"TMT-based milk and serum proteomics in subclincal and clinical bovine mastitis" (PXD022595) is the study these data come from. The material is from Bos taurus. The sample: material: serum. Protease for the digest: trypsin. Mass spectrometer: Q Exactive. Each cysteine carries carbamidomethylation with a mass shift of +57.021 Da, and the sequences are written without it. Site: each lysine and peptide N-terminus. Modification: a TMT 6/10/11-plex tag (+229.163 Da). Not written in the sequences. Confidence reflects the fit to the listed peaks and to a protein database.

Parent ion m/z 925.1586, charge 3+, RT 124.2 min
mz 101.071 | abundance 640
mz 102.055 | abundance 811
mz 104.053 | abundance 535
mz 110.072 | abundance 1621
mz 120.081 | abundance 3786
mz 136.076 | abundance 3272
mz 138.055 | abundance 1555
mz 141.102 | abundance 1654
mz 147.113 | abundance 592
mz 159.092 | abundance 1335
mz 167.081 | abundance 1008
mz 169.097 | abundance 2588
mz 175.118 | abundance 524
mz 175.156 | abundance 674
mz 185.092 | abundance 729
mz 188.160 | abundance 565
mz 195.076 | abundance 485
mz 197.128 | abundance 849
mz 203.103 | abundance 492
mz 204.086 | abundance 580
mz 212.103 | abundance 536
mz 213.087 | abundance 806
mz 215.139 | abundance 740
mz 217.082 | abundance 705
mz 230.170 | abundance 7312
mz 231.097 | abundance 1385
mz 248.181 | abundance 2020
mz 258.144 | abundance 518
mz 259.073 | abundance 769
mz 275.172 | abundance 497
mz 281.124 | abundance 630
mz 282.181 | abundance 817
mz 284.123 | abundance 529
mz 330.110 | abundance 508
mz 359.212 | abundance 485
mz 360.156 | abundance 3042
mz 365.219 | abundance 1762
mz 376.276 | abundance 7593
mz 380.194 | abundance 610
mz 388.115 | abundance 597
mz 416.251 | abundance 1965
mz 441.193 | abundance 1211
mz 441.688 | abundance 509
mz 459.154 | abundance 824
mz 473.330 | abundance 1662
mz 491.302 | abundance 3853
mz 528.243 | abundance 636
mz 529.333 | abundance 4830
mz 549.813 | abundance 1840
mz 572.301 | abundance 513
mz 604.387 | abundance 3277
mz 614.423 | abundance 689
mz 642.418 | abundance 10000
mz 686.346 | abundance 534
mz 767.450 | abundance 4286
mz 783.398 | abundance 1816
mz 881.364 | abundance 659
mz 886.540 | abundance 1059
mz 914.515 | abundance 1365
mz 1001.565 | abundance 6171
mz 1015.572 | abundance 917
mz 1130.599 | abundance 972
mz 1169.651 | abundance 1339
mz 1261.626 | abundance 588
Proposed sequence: WLIPFDPALTEMDTFYLDK, very strong
Mods: only the fixed ones
Molecular formula: C127[13C]8H199N23[15N]2O35S
Calculated monoisotopic mass: 2772.4490 Da
Precursor mass error: +1.8 ppm
Matched intensity: 75%
Cleavages seen: 14 of 18
Species: Bos taurus
Neutral mass: 2772.454 Da
Order not fixed by the main ion series: P4-F5, P7-A8, L9-E11
Annotated peaks: b(3) 642.418, y(1) 376.276, tag ion 230.170, b(6) 1001.565, b(2) 529.333, y(4) 767.450, y(2) 491.302, imm(F) 120.081, y(3) 604.387, imm(Y) 136.076, int. PFD 360.156, int. PA 169.097, b(1) 416.251, int. PA-CO 141.102, int. TE 231.097, y(5) 914.515, b(8) 1169.651, imm(W) 159.092, b(5) 886.540, y(7) 1130.599, y(6) 1015.572, int. LT-H2O 197.128, int. PAL 282.181, imm(E) 102.055, int. DP 213.087, int. LT 215.139, int. DP-CO 185.092, int. DT 217.082, a(3) 614.423, int. PFDPA 528.243, y(8) 1261.626, imm(M) 104.053, int. DPA 284.123, int. TE-CO 203.103